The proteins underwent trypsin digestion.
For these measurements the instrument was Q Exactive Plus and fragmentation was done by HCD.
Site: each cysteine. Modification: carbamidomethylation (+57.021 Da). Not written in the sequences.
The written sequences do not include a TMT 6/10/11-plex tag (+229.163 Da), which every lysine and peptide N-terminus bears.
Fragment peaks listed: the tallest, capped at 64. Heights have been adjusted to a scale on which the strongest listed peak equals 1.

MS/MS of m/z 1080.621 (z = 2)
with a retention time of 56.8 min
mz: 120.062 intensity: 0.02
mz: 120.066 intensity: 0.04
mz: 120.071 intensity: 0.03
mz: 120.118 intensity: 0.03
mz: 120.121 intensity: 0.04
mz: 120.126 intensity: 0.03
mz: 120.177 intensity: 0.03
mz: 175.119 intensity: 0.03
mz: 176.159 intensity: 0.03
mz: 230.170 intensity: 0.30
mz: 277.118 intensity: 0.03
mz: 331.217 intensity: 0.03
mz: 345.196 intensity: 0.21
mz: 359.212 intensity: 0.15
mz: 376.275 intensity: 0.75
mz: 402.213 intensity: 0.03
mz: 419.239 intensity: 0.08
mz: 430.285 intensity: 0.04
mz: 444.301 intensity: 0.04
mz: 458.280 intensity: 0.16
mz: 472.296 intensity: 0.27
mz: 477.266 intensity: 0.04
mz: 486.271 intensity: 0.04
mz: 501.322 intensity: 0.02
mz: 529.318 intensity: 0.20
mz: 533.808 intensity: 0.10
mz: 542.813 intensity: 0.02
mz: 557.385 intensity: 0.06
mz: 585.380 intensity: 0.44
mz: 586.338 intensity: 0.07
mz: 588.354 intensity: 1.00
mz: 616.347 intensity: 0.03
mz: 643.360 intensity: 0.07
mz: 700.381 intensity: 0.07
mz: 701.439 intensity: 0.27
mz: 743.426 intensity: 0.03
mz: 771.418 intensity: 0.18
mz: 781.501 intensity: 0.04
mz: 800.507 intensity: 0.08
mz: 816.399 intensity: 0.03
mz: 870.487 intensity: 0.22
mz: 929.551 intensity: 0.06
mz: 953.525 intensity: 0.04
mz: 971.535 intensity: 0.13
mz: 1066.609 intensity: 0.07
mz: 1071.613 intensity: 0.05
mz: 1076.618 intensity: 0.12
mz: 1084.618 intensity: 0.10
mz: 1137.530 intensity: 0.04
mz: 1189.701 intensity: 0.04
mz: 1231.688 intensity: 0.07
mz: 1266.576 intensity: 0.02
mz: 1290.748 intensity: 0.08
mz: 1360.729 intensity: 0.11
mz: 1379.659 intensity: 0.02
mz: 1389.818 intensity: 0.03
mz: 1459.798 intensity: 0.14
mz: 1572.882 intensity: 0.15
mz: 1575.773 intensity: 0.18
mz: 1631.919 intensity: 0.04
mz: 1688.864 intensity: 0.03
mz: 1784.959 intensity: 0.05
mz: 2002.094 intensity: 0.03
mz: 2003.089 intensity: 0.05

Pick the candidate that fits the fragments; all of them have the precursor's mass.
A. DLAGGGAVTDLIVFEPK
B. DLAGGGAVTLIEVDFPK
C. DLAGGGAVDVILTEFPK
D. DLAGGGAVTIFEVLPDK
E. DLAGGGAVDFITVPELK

DLAGGGAVTIFEVLPDK (D).

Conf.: near certain, 99%
Annotated peaks: 230.170 tag ion, 277.118 int(FE), 345.196 b1, 376.275 y1, 430.285 a2, 458.280 b2, 501.322 a3, 529.318 b3, 586.338 b4, 588.354 y3, 643.360 b5, 700.381 b6, 701.439 y4, 743.426 a7, 771.418 b7, 800.507 y5, 870.487 b8, 929.551 y6, 953.525 b9-H2O, 971.535 b9, 1066.609 b10-H2O, 1071.613 precursor-H2O++, 1076.618 y7, 1084.618 b10, 1189.701 y8, 1231.688 b11, 1290.748 y9, 1360.729 b12, 1389.818 y10, 1459.798 b13, 1572.882 b14, 1631.919 y14, 1784.959 b16
Likely also present: ELLPVLESSFPNGEPFR (2+), giving 175.119 y1, 419.239 y3, 472.296 b2, 585.380 b3, 781.501 b5, 816.399 y7, 1137.530 y10, 1266.576 y11, 1379.659 y12, 1575.773 y14, 1688.864 y15